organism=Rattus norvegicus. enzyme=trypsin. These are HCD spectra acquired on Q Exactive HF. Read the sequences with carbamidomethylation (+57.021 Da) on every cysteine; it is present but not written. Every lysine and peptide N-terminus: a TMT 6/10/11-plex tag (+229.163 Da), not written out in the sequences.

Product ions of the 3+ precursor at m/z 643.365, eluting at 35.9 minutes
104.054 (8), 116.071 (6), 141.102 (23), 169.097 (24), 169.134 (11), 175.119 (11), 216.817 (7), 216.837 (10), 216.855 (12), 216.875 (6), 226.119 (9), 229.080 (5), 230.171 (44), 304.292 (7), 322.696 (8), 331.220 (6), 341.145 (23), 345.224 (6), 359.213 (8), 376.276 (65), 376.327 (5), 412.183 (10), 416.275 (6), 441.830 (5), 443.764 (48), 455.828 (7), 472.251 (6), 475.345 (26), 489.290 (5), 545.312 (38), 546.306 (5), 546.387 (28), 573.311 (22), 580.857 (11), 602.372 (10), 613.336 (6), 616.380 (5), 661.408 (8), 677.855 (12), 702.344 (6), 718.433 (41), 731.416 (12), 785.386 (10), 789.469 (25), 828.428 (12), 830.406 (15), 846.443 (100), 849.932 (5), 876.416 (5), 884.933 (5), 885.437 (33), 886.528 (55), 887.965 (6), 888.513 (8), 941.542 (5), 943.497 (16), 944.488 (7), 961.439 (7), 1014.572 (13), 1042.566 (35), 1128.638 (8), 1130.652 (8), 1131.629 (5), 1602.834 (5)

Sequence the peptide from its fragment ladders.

With a charge of 3+, the precursor at m/z 643.365 amounts to 1927.073 Da as a neutral molecule.

Reading the y ions from the C-terminus, with water plus a proton (19.018) as the start:
y1 376.276: +357.258 = K(+229.16)
y2 475.345: +99.069 = V
y3 546.387: +71.042 = A
y4 661.408: +115.021 = D
y5 718.433: +57.025 = G
y6 789.469: +71.036 = A
y7 886.528: +97.059 = P
From the final y ion to the full peptide (MH+): 1041.55 = unidentified residues

b series, N-terminal residue first, counted from a proton (1.007):
b2 416.275: +415.268 = possibly S + V, after taking off the terminal +229.16
b3 545.312: +129.037 = E
b5 731.416: +186.104 = possibly S + V
b6 846.443: +115.027 = D
b7 943.497: +97.054 = P
b8 1042.566: +99.069 = V

Putting the steps together: {415.268}E{186.104}DPVPAGDAVK. This is not a full sequence.

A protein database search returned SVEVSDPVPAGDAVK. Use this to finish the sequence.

(tmt)-SV accounts for the 415.268 gap (calc. 415.263).
VS accounts for the 186.104 gap (calc. 186.100).
Total: 1927.067 Da calculated, 1927.073 Da from the precursor.

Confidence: 99%
Peak annotations: 376.276 (y1), 475.345 (y2), 546.387 (y3), 661.408 (y4), 718.433 (y5), 789.469 (y6), 886.528 (y7), 443.764 (y7 2+), 416.275 (b2), 545.312 (b3), 731.416 (b5), 846.443 (b6), 943.497 (b7), 1042.566 (b8), 322.696 (y4-NH3 2+), 828.428 (b6-H2O), 1014.572 (a8), 141.102 (int PA-CO), 169.097 (int PA), 226.119 (int PAG), 341.145 (int PAGD), 412.183 (int PAGDA), 230.171 (intact tag)